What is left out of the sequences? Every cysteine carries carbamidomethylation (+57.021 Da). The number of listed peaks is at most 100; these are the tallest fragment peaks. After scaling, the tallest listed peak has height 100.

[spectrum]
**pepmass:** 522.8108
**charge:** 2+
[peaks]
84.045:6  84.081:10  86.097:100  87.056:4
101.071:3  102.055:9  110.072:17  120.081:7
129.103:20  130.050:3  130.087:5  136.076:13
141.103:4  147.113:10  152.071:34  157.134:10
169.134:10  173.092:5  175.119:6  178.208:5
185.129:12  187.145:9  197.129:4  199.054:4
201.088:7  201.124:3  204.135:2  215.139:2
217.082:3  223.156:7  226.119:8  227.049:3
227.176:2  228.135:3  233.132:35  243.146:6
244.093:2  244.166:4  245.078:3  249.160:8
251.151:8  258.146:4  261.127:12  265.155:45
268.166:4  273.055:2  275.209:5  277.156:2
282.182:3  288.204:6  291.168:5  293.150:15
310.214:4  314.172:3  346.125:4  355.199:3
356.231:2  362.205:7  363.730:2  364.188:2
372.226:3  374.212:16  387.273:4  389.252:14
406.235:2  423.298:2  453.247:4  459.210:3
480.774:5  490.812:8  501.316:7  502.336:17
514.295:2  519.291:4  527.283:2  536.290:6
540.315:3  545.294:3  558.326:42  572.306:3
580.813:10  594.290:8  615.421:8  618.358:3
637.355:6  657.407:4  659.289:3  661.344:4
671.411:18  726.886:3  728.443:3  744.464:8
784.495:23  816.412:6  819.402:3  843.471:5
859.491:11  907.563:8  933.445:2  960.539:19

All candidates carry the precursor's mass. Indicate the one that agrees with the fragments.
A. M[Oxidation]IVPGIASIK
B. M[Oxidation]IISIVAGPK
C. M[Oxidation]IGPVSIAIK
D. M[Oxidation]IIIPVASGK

Answer: D
Matches among the b and y ions: 3 for A, 7 for B, 3 for C and 9 for D.

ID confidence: almost certain
Fragment matches: y1 (147.113) | y2 (204.135) | y3 (291.168) | y4 (362.205) | y6 (558.326) | y7 (671.411) | y8 (784.495) | b2 (261.127) | b3 (374.212) | y1-H2O (129.103) | y1-NH3 (130.087) | y6-H2O (540.315) | b2-CH4SO (197.129) | b3-CH4SO (310.214) | b4-CH4SO (423.298) | a2 (233.132) | p-CH4SO^2 (490.812) | p-NH3^2 (514.295) | internal-VAS (258.146) | internal-PVA (268.166) | internal-PVAS (355.199) | imm. K-NH3 (84.081) | imm. L/I (86.097)